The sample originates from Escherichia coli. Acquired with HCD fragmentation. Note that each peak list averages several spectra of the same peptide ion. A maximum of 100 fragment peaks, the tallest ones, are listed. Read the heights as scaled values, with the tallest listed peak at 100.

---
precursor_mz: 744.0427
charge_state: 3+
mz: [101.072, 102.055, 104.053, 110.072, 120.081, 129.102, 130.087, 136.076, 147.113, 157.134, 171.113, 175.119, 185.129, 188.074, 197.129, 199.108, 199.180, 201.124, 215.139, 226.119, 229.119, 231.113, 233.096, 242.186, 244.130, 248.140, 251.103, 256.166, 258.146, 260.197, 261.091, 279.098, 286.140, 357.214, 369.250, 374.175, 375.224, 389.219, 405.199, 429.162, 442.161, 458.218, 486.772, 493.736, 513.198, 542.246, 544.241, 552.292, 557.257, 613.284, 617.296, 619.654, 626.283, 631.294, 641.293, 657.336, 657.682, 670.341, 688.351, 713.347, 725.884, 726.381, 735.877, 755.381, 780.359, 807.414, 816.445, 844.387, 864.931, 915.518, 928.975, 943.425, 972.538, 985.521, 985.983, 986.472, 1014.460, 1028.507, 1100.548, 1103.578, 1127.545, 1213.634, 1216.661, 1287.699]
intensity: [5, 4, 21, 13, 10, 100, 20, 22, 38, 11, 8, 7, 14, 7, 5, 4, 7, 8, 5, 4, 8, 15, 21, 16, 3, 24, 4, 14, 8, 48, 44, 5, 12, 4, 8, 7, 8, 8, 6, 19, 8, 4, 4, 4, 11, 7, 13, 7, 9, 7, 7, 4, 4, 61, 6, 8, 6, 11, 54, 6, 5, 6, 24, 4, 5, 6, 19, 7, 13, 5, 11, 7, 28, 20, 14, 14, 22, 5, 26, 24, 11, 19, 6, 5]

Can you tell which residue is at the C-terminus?
Lysine, symbol K.

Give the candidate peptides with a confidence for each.
MELKDYYAIMGVKPTDDLK
How sure: firm
Alternatives: nothing close

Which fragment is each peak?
{"102.06": "imm(E)", "104.05": "imm(M)", "129.10": "y_1-H2O", "130.09": "y_1-NH3", "136.08": "imm(Y)", "147.11": "y_1", "157.13": "internal-AI-CO", "171.11": "internal-PT-CO", "185.13": "internal-AI", "199.11": "internal-PT", "201.12": "internal-DL-CO", "229.12": "internal-DL", "233.10": "a_2", "242.19": "y_2-H2O", "244.13": "internal-KD", "251.10": "internal-DY-CO", "260.20": "y_2", "261.09": "b_2", "279.10": "internal-DY", "357.21": "y_3-H2O", "374.18": "b_3", "375.22": "y_3", "429.16": "internal-PTDD", "442.16": "internal-DYY", "486.77": "y_9²⁺", "513.20": "internal-DYYA", "542.25": "internal-PTDDL", "552.29": "y_10²⁺", "617.30": "b_5", "619.65": "y_16³⁺", "670.34": "y_6-H2O", "688.35": "y_6", "725.88": "y_13²⁺", "726.38": "y_13²⁺ iso1", "780.36": "b_6", "807.41": "y_14²⁺", "816.45": "y_7", "864.93": "y_15²⁺", "915.52": "y_8", "928.98": "y_16²⁺", "943.43": "b_7", "972.54": "y_9", "985.52": "y_17²⁺", "986.47": "a_8", "1014.46": "b_8", "1103.58": "y_10", "1127.55": "b_9", "1216.66": "y_11", "1287.70": "y_12"}